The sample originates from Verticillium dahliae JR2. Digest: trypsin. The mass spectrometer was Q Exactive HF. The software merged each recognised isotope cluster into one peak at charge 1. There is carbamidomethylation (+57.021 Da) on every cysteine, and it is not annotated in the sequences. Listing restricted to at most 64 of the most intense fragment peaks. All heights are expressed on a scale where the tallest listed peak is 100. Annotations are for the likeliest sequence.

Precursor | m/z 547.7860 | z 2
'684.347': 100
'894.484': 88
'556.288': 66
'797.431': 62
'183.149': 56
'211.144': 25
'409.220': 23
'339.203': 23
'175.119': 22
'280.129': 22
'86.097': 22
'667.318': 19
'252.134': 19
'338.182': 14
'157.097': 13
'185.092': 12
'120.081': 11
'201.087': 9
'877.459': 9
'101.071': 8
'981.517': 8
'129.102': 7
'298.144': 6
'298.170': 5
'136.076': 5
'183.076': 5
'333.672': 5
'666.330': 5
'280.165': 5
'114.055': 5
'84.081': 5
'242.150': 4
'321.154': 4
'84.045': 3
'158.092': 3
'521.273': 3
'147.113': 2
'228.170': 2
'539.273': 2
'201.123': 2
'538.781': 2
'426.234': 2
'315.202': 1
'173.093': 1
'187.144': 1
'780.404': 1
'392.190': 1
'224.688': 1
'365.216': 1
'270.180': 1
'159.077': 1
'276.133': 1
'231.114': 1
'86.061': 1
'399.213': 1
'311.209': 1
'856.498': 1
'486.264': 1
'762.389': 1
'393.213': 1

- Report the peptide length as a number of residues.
  Number of residues: 9.

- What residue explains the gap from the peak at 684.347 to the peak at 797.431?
  That is a gap of 113.084, so it matches leucine or isoleucine (L/I) (residue mass 113.084).

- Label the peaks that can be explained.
  175.119 y1
338.182 y2
409.220 y3
556.288 y4
684.347 y5
797.431 y6
894.484 y7
981.517 y8
114.055 b1
201.087 b2
158.092 y1-NH3
321.154 y2-NH3
392.190 y3-NH3
667.318 y5-NH3
780.404 y6-NH3
877.459 y7-NH3
183.076 b2-H2O
280.129 b3-H2O
393.213 b4-H2O
521.273 b5-H2O
86.061 a1
173.093 a2
538.781 prec-H2O(2+)
157.097 int. SP-CO
183.149 int. PL-CO
185.092 int. SP
211.144 int. PL
242.150 int. LQ
276.133 int. QF
339.203 int. PLQ
426.234 int. SPLQ
84.045 immonium Q-NH3
86.097 immonium L/I
101.071 immonium Q
120.081 immonium F
136.076 immonium Y

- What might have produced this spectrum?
  [+42.0106]-ASPLQFAYR - 99%